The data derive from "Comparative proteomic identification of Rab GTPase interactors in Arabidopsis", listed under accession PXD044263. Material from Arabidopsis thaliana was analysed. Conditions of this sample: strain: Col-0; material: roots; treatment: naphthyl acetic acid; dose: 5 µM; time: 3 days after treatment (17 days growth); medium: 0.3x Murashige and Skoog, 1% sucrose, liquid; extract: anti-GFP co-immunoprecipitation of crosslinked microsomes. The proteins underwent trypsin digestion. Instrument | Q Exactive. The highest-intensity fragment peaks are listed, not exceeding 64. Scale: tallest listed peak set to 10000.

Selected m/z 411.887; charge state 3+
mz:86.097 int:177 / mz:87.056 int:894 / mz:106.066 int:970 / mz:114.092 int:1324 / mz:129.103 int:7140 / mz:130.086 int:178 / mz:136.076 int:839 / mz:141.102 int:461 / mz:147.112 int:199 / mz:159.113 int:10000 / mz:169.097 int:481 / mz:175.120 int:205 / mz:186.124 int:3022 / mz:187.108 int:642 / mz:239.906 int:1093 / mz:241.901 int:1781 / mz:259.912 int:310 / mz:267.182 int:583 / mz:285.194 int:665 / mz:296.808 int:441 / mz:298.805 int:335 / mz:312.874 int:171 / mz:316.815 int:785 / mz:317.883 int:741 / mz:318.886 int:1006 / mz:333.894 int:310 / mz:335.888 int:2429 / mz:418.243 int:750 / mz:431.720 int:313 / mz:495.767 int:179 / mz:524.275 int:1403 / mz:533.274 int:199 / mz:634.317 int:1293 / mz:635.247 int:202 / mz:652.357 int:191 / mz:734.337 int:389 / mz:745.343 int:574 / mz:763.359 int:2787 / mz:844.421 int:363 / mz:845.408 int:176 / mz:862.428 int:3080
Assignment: SVGKVETDRDK
Assignment confidence: almost certain, 99%
Monoisotopic mass: 1232.6361 Da
Explained intensity: 68%
Species: Arabidopsis thaliana
Measured neutral mass: 1232.639 Da
Residues the ladder does not order: S1-V2, R9-D10
Fragment assignments: 147.112 [y1] | 418.243 [y3] | 533.274 [y4] | 634.317 [y5] | 763.359 [y6] | 862.428 [y7] | 431.720 [y7++] | 495.767 [y8++] | 524.275 [y9++] | 187.108 [b2] | 129.103 [y1-H2O] | 130.086 [y1-NH3] | 745.343 [y6-H2O] | 844.421 [y7-H2O] | 845.408 [y7-NH3] | 169.097 [b2-H2O] | 159.113 [a2] | 186.124 [internal-GK] | 285.194 [internal-VGK]